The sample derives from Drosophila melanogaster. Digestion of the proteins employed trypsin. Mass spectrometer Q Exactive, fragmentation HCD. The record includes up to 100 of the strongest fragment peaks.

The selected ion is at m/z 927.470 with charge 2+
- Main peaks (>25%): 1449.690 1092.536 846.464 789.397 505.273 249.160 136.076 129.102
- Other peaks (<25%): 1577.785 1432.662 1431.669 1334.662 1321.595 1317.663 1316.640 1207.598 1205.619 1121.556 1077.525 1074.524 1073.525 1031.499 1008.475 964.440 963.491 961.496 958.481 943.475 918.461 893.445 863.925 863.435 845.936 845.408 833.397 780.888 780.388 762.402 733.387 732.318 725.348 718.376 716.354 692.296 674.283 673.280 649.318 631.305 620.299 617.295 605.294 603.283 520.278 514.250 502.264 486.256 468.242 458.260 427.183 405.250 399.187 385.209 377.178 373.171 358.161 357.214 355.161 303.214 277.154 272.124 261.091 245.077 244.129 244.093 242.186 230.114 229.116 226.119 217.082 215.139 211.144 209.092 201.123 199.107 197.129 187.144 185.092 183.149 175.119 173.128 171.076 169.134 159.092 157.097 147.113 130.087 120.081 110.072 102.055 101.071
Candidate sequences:
* YLKDEIMDIIDSDRK (99%)
PTMs: none
Elemental formula: C80H132N20O28S
Theoretical neutral mass: 1852.9241 Da
Share of listed intensity explained: 78%
Cleavages seen: 13 of 14
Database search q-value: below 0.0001
From protein: FACT complex subunit spt16 (dre4, Q8IRG6)
Protein positions: 198-212
Taxon: Drosophila melanogaster
Precursor neutral mass: 1852.925 Da
Residues whose order the peaks leave open: S12-D13
Matched peaks:
- 102.055: immonium E
- 129.102: y(1)-18
- 130.087: y(1)-17
- 136.076: immonium Y
- 147.113: y(1)
- 201.123: int DI-28
- 217.082: int DE-28
- 229.116: int DI
- 242.186: int LK
- 244.129: int KD
- 245.077: int DE
- 249.160: a(2)
- 277.154: b(2)
- 303.214: y(2)
- 355.161: int KDE-18
- 357.214: int LKD
- 358.161: int DEI
- 373.171: int KDE
- 405.250: b(3)
- 486.256: int LKDE
- 502.264: b(4)-18
- 505.273: y(4)
- 520.278: b(4)
- 620.299: y(5)
- 631.305: b(5)-18
- 649.318: b(5)
- 716.354: y(6)-17
- 725.348: y(12)^2
- 733.387: y(6)
- 762.402: b(6)
- 780.388: y(13)-18^2
- 780.888: y(13)-17^2
- 789.397: y(13)^2
- 845.408: b(14)-18^2
- 845.936: y(14)^2
- 846.464: y(7)
- 893.445: b(7)
- 918.461: precursor-18^2
- 961.496: y(8)
- 1008.475: b(8)
- 1074.524: y(9)-18
- 1092.536: y(9)
- 1121.556: b(9)
- 1205.619: y(10)
- 1316.640: y(11)-18
- 1334.662: y(11)
- 1431.669: y(12)-18
- 1432.662: y(12)-17
- 1449.690: y(12)
- 1577.785: y(13)